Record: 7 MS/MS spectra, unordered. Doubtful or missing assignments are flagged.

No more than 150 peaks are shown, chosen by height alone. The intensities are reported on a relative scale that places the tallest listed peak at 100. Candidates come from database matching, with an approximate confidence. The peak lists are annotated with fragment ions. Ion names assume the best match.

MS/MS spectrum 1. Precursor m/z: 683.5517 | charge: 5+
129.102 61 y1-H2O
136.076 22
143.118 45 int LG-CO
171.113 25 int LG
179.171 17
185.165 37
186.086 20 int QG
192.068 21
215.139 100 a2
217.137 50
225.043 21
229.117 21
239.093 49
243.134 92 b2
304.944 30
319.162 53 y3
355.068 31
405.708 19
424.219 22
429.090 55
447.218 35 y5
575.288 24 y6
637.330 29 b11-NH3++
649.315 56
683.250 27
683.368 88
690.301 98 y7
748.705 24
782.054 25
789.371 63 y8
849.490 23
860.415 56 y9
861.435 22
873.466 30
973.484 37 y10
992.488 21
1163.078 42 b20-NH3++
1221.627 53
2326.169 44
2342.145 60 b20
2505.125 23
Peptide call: IELGEIEHQLQTHDRVQESVVLAVDQGAGDK
Probability correct: 0.90
Chemical formula: C145H237N43O52
Intensity explained: 50%
Backbone bonds with an ion: 9 of 30
Species: Bacillus subtilis

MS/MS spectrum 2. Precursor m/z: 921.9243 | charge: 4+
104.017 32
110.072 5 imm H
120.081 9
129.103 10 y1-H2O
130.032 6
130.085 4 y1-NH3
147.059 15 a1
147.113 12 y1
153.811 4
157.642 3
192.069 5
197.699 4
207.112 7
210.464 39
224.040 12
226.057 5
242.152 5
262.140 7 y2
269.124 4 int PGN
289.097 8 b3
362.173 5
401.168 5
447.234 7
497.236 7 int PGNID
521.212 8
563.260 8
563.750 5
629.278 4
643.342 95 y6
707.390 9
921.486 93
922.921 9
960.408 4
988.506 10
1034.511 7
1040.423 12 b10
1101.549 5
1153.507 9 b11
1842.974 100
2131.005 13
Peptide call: C[+71.0371]GGVQHTGDNLTGDGAGDDEQIM[+15.9949]IDLDKVPGNIDK
Probability correct: 0.60
Alternatives: something else - 0.40

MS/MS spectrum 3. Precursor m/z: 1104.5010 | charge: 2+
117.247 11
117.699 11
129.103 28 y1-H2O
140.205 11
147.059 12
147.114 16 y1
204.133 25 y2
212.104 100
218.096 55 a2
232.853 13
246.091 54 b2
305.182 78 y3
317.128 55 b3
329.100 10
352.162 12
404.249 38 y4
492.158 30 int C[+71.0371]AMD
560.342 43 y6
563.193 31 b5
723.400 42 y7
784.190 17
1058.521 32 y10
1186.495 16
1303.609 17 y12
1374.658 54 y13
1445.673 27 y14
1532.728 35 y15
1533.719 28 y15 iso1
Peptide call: AC[+71.0371]AMDISAAC[+71.0371]AGFMYGVVTGK
Probability correct: 0.90
Species: Bacillus subtilis

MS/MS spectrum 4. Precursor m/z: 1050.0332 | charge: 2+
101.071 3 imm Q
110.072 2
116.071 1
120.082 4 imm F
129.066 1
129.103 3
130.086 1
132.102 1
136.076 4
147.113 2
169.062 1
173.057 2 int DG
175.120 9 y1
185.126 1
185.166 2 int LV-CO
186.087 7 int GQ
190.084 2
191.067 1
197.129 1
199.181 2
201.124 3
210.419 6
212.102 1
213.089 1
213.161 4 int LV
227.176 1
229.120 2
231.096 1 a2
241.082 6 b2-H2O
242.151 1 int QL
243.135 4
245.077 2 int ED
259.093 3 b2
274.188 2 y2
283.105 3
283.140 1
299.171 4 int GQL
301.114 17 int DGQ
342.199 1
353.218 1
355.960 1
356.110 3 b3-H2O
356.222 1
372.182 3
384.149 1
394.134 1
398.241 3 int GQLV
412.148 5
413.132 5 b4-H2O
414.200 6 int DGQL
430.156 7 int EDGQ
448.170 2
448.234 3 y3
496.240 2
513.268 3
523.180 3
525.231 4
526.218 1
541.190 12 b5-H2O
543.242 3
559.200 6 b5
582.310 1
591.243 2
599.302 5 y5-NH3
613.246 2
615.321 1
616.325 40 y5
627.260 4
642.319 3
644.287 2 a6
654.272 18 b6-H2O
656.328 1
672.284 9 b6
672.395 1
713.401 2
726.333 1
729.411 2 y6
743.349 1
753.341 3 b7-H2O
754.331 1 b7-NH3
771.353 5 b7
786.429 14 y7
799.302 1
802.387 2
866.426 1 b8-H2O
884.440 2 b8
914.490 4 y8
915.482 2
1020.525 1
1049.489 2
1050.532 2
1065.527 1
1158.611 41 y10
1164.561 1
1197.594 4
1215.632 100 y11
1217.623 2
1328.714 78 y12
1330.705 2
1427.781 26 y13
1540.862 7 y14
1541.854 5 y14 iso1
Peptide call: EEDGQLVLGPFQGLPAC[+71.0371]VR
Probability correct: 0.90
Species: Bacillus subtilis

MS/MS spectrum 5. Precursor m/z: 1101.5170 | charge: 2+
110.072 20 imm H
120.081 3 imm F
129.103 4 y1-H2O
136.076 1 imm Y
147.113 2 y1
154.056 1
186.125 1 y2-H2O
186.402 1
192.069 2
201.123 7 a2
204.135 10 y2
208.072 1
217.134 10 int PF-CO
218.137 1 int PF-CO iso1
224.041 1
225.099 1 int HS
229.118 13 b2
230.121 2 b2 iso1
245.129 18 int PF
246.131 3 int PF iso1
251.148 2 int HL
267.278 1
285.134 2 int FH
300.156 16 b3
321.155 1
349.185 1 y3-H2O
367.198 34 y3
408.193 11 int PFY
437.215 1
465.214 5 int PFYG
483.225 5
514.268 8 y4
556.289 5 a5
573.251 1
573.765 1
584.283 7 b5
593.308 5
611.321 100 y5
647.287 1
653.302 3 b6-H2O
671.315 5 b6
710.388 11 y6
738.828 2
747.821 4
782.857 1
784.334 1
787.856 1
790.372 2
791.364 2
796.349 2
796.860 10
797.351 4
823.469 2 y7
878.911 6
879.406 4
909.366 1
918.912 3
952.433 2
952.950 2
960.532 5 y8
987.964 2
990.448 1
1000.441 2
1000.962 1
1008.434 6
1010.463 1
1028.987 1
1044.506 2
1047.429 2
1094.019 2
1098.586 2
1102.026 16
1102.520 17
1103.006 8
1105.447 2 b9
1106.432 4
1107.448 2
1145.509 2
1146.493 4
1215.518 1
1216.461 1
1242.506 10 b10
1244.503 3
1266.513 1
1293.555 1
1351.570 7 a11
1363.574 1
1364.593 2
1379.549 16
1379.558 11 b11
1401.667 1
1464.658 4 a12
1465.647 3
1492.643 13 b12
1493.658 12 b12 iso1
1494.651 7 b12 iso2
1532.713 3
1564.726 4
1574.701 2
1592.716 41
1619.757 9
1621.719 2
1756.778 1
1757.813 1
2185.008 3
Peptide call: DIAFHSMC[+71.0371]EHHLVPFYGK
Probability correct: 0.90
Species: Bacillus subtilis

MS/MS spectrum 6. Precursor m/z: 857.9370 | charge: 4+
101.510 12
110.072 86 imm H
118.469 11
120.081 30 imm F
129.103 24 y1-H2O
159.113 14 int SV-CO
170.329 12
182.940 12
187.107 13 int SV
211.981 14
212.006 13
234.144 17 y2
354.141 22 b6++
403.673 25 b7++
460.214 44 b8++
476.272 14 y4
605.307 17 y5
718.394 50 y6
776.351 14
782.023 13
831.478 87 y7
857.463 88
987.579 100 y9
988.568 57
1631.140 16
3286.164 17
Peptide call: HSDTEHVLLFDMHHIISDGASVGVLIEELSK
Probability correct: 0.90
Chemical formula: C151H238N40O49S
Intensity explained: 66%
Backbone bonds with an ion: 9 of 30
Species: Bacillus subtilis

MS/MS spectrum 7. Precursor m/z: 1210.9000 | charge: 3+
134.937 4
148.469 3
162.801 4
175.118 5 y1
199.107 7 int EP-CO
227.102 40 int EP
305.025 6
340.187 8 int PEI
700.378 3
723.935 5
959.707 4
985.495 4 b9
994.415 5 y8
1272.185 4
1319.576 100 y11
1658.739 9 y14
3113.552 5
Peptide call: LSQDEIDALLNGTGSTLDEPEIPEVDDLSEMER
Probability correct: 0.60
Alternatives: something else - 0.40

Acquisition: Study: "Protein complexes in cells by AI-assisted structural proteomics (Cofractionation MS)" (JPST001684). The analysed material came from Bacillus subtilis subsp. subtilis str. 168. Proteins were subjected to digestion with trypsin. Instrument used: Q Exactive.